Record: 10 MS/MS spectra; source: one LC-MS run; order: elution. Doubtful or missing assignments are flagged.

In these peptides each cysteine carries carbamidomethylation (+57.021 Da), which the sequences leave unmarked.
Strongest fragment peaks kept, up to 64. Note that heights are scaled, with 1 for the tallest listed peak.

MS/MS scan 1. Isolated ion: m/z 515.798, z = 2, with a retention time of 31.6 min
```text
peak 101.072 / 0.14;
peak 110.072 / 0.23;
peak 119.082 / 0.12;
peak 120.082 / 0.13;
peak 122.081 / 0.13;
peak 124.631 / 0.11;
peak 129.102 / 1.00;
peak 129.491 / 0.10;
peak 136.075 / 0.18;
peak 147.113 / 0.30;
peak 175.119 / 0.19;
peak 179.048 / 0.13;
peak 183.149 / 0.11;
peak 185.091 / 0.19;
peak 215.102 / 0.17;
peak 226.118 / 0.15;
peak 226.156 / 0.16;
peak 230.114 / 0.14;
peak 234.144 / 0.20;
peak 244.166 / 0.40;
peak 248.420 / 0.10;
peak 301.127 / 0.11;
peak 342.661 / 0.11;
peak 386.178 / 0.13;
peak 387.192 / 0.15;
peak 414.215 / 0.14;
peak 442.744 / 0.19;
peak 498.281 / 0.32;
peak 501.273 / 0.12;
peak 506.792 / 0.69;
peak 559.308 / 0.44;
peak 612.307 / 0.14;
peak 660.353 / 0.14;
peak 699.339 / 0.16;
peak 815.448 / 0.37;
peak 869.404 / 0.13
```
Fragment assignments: no assignments
Possible identities: not identified

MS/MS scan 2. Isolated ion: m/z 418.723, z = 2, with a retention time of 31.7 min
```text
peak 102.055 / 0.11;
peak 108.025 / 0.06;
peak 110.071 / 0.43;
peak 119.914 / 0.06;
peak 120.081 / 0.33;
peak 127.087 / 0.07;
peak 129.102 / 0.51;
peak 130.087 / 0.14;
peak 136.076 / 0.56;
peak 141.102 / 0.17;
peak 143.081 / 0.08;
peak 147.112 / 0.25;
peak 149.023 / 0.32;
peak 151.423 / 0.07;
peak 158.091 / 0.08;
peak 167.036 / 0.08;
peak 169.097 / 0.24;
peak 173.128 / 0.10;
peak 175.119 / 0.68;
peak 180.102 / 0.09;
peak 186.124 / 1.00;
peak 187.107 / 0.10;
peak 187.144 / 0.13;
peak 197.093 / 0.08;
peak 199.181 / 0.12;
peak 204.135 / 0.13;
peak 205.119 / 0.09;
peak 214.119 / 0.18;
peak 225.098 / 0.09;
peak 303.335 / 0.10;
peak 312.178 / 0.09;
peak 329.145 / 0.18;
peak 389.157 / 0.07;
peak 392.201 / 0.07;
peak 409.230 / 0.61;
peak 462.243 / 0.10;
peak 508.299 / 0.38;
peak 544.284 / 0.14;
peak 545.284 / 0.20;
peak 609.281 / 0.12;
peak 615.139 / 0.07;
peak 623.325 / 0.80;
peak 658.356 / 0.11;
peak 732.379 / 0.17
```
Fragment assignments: no assignments
Possible identities: unknown

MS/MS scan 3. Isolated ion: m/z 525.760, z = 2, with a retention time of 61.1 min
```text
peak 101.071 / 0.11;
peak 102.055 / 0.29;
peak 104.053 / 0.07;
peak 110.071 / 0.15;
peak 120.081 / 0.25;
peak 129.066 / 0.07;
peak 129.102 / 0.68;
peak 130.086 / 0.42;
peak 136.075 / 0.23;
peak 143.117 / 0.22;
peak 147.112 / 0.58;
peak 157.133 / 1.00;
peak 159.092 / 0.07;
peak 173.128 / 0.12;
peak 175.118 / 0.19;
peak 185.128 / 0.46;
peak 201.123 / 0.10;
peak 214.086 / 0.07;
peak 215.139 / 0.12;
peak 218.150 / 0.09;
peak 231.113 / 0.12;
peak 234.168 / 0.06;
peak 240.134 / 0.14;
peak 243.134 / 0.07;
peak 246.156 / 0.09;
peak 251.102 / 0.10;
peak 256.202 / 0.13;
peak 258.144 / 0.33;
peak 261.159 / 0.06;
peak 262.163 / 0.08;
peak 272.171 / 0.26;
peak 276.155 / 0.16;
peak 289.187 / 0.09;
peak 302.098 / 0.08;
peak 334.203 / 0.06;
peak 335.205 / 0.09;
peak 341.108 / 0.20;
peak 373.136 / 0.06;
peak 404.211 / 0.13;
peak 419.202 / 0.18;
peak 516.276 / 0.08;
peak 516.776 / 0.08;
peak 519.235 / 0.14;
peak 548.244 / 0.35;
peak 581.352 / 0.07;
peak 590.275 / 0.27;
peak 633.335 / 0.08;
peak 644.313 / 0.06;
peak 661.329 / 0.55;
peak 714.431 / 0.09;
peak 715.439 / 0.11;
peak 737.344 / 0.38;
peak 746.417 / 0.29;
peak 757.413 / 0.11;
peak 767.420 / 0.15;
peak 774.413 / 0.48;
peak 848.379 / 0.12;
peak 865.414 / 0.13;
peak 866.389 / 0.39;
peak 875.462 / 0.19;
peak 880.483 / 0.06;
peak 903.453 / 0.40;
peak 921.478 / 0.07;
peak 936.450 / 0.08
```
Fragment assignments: no assignments
Possible identities: no peptide assigned

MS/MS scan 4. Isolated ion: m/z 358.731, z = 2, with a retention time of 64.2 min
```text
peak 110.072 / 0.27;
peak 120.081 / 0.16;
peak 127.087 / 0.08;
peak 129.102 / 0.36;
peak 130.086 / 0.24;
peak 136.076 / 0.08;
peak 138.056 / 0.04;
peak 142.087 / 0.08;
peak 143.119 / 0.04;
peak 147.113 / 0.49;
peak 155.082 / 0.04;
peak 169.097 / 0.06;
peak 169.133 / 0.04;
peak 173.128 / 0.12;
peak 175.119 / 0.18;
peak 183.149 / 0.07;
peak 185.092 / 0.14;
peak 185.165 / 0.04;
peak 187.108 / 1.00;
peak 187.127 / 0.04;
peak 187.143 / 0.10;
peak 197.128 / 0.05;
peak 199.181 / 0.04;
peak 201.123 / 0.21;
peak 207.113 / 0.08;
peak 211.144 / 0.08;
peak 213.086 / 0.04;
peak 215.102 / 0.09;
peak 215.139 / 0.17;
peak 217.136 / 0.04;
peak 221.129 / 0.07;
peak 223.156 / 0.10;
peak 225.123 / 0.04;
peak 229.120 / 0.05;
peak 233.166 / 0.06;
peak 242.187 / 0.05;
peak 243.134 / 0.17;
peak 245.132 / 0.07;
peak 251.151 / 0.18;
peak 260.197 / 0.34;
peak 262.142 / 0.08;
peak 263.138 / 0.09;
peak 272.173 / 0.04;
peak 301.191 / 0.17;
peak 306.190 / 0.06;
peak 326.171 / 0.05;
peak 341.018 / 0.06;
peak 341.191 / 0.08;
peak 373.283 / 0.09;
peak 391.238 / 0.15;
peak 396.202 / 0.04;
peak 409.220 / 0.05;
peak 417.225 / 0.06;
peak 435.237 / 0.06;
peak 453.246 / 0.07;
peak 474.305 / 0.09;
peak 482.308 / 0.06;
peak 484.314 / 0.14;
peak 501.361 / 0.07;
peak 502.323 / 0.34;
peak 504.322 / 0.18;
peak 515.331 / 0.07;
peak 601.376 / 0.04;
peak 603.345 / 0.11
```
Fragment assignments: no assignments
Possible identities: unknown

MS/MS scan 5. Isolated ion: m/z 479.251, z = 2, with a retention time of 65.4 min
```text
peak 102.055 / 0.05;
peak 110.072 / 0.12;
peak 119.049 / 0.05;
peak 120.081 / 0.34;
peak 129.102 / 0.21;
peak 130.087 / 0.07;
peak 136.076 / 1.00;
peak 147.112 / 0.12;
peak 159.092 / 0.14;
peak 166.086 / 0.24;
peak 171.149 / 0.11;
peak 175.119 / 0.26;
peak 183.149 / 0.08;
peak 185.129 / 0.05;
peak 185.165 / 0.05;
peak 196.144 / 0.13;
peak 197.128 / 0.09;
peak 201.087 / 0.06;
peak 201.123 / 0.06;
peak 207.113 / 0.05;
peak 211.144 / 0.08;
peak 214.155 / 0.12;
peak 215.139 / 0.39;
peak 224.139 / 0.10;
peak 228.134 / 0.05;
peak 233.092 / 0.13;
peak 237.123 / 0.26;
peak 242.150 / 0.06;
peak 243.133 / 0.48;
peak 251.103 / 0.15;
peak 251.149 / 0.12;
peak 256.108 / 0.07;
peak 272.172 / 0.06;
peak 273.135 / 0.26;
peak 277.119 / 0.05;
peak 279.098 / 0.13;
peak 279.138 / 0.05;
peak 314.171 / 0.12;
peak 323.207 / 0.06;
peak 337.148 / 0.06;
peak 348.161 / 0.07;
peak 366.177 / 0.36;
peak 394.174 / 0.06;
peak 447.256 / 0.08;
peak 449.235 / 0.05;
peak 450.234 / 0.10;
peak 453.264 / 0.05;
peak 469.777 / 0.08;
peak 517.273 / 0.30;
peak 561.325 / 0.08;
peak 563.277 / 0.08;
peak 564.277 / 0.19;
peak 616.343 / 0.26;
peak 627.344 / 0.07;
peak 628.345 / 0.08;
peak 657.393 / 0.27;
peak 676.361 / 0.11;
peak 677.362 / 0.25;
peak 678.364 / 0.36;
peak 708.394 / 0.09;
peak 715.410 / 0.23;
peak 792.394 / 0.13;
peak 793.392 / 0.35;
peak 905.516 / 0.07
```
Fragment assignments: no assignments
Possible identities: none found

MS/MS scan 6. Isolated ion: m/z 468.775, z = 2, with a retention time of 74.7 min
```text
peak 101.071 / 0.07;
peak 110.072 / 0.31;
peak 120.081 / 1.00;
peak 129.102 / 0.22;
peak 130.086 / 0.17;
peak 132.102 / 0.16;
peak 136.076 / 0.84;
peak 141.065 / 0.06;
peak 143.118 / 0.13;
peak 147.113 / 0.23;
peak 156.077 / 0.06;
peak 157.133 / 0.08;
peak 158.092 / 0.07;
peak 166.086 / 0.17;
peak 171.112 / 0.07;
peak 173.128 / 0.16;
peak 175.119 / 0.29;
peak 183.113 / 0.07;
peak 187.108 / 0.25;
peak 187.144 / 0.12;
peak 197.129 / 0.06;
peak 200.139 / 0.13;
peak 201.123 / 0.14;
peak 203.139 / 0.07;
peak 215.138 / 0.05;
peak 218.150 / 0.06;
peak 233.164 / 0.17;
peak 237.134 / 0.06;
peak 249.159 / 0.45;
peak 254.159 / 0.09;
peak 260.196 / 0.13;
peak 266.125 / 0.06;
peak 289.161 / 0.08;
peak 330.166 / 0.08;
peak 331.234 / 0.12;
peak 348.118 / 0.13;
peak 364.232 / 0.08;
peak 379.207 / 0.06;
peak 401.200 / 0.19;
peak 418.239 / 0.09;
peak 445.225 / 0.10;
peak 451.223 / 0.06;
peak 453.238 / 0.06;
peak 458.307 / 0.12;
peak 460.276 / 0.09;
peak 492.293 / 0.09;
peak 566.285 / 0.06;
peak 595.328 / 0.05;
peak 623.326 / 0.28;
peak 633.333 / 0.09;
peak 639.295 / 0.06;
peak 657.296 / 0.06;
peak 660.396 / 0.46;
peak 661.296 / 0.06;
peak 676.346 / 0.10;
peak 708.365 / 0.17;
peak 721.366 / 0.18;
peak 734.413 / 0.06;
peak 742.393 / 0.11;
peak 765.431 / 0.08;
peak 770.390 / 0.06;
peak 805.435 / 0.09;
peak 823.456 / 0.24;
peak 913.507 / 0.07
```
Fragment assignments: 136.076 (imm Y), 660.396 (y6), 249.159 (a2), 823.456 (y7), 147.113 (y1), 129.102 (y1-H2O), 401.200 (int SIEA), 130.086 (y1-NH3), 260.196 (y2), 331.234 (y3), 460.276 (y4), 330.166 (int SIE)
Possible identities: {"IYSIEALK": 0.95}

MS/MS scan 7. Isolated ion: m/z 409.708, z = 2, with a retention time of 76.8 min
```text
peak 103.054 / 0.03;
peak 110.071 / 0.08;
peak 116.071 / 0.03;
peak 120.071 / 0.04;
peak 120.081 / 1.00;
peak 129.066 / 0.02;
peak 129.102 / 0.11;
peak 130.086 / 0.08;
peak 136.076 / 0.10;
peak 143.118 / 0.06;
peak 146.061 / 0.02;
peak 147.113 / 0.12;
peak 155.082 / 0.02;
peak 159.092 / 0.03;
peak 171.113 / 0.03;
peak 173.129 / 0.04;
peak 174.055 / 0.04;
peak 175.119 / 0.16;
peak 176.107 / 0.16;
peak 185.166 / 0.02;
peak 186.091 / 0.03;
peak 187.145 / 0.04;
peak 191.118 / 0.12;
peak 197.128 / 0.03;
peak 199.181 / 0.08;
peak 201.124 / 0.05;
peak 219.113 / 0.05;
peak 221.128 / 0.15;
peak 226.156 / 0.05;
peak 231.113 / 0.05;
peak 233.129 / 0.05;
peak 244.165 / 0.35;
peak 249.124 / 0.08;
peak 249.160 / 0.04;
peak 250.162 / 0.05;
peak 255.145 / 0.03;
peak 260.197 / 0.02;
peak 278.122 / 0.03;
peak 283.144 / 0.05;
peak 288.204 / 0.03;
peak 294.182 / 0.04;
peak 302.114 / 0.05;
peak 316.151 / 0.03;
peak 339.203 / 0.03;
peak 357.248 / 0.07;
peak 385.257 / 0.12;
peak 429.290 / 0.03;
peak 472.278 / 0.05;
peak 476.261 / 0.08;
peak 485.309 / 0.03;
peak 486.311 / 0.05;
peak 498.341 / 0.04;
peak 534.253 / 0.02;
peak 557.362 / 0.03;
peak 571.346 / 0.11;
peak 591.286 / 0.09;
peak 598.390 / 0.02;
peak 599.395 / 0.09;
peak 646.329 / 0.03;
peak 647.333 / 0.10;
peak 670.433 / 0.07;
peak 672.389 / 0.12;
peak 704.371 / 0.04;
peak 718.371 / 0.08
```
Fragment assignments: no assignments
Possible identities: unknown

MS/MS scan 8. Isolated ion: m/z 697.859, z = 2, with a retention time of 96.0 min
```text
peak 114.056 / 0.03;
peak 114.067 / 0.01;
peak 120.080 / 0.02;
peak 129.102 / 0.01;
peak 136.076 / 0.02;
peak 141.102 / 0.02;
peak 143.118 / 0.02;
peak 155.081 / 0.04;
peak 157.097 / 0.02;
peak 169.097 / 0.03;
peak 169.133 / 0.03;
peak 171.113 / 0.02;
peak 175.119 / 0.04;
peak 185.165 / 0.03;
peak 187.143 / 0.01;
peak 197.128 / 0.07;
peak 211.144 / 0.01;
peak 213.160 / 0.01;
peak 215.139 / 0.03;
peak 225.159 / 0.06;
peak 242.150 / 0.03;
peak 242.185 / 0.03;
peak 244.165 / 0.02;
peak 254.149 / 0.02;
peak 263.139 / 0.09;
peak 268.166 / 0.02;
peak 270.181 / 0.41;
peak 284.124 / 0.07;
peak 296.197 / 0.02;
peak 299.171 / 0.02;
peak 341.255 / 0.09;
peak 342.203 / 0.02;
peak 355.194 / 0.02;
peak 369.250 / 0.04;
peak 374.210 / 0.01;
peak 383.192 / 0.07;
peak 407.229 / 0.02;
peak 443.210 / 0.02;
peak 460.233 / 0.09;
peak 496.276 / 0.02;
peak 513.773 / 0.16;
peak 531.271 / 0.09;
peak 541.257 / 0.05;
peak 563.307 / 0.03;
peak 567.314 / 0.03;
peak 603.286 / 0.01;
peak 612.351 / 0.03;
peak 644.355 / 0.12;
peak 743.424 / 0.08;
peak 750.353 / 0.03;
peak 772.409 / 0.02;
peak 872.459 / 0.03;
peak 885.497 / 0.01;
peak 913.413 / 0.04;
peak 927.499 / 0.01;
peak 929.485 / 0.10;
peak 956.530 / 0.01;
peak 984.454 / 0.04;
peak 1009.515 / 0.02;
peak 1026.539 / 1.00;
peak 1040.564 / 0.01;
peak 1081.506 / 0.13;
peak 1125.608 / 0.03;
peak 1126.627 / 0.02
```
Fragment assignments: no assignments
Possible identities: unidentified

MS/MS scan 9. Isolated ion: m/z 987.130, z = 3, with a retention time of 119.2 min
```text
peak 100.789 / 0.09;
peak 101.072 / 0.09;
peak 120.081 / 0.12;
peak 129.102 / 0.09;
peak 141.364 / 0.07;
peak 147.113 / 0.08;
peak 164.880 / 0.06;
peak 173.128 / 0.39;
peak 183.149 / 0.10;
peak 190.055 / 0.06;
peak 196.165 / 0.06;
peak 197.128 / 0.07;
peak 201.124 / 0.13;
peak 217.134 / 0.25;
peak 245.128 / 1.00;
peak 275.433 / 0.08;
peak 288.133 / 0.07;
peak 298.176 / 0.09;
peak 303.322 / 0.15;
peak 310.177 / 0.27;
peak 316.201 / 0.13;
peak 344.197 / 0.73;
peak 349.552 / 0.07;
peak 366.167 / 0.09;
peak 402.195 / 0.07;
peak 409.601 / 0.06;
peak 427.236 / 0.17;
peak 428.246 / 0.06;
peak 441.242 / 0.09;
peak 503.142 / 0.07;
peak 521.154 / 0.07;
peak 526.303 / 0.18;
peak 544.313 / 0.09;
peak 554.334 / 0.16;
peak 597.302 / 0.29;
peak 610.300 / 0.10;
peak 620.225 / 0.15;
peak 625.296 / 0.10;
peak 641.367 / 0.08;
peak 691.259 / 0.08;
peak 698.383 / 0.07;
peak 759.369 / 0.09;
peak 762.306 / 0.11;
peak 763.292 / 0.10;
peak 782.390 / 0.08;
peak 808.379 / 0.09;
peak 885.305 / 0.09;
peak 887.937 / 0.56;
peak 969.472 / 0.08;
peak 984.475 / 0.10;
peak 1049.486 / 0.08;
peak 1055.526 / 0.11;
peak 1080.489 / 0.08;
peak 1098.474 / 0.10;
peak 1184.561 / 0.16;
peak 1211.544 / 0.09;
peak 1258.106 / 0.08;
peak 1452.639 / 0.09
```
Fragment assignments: no assignments
Possible identities: unassigned

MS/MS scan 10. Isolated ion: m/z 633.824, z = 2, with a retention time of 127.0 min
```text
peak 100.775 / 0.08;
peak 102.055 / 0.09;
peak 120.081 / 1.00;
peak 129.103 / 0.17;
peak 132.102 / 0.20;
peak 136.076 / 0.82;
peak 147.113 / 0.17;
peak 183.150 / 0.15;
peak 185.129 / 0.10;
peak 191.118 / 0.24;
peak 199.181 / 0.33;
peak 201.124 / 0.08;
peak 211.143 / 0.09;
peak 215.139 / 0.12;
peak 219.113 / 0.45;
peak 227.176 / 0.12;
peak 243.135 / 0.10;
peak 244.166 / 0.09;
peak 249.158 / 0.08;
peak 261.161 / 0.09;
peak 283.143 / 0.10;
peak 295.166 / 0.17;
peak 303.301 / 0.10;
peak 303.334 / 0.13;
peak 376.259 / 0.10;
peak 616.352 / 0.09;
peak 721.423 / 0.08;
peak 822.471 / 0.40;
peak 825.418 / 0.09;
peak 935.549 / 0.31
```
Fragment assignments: no assignments
Possible identities: unidentified

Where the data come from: The digesting enzyme was trypsin. Note that fragmentation was by HCD.